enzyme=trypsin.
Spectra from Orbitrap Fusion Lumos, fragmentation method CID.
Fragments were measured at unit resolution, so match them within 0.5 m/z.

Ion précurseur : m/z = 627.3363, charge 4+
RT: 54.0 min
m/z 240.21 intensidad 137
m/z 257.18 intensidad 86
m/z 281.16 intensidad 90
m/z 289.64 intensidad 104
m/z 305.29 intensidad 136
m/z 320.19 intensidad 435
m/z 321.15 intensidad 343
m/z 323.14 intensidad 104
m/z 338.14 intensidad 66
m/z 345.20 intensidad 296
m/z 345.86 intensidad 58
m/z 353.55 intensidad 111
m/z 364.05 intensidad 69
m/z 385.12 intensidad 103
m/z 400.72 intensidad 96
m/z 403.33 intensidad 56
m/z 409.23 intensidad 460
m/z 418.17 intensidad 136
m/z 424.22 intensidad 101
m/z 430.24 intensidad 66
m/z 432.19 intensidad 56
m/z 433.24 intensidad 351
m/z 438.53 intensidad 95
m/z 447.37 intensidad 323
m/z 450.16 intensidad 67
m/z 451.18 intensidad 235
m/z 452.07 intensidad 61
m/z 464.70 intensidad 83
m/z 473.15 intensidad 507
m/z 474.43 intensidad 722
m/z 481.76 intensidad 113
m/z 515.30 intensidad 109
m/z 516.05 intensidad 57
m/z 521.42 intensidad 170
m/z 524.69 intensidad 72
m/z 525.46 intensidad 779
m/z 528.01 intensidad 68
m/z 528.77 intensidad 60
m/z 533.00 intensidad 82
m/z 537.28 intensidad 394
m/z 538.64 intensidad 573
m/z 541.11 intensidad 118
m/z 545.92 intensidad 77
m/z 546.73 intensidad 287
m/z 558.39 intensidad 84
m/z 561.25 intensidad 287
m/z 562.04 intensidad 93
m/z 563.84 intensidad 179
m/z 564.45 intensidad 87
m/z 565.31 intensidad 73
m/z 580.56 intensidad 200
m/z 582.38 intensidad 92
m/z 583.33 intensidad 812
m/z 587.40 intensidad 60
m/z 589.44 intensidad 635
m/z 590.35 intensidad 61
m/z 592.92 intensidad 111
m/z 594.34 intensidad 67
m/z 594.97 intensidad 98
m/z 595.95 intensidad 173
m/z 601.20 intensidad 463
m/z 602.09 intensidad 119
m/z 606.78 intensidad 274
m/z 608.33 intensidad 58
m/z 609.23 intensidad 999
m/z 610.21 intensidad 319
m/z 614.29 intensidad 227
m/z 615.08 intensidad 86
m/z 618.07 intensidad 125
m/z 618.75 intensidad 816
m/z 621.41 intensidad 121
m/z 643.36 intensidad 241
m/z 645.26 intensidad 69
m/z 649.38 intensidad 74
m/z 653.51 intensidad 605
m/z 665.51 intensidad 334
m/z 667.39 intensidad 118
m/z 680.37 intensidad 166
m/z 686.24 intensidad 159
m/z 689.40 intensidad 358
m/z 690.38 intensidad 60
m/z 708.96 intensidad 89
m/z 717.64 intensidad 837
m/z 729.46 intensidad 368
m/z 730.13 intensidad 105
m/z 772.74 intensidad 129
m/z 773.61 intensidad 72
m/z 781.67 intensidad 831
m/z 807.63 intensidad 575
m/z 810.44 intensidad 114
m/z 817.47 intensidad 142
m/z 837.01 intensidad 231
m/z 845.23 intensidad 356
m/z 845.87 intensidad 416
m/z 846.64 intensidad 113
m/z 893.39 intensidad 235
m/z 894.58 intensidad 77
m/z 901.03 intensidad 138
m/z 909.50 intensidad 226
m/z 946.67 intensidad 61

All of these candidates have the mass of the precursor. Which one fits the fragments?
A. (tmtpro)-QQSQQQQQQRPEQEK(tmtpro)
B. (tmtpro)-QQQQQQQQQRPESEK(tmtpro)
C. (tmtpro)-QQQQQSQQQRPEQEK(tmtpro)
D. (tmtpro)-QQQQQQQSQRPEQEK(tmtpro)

B, namely (tmtpro)-QQQQQQQQQRPESEK(tmtpro). Matched b and y ion counts: 9 for A, 21 for B, 17 for C and 19 for D.

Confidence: confident, 99%
Interpreted peaks:
* 433.24 = b1
* 447.37 = y5++
* 451.18 = y1
* 452.07 = y1 isotope
* 525.46 = y6++
* 561.25 = b2
* 580.56 = y2 or y7-H2O++
* 589.44 = y7++
* 601.20 = b7++
* 653.51 = y8++
* 665.51 = b8++
* 667.39 = y3
* 689.40 = b3
* 690.38 = b3 isotope
* 717.64 = y9++
* 729.46 = b9++
* 781.67 = y10++
* 807.63 = b10++
* 817.47 = b4
* 845.87 = y11++
* 893.39 = y5
* 894.58 = y5 isotope
* 909.50 = y12++